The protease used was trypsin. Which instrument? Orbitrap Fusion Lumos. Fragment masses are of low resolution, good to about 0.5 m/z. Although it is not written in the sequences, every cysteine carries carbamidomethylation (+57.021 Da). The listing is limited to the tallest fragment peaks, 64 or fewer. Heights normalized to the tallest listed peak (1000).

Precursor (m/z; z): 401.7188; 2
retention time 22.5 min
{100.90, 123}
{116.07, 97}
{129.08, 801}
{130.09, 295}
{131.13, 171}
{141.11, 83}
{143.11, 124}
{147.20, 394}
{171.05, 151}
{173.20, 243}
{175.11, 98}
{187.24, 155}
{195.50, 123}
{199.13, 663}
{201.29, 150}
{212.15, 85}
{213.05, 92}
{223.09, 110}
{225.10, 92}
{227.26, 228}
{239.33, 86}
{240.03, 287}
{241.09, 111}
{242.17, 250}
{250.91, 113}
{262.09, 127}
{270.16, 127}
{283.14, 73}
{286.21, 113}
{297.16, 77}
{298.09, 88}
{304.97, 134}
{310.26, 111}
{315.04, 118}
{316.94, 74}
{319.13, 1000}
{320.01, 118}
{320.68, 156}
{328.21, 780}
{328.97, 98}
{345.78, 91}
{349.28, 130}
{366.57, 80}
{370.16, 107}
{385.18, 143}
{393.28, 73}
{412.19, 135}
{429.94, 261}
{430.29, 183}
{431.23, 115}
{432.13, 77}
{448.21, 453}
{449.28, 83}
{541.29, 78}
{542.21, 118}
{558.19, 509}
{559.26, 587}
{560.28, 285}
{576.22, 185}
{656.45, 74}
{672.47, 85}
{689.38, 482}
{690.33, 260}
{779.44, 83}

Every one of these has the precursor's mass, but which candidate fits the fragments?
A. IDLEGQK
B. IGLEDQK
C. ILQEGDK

C (ILQEGDK).

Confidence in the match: 99%
Peak identities: 147.20: y1, 262.09: y2, 319.13: y3, 448.21: y4, 576.22: y5, 689.38: y6, 227.26: b2, 541.29: b5, 656.45: b6, 129.08: y1-H2O, 199.13: a2, 449.28: y4 isotope, 690.33: y6 isotope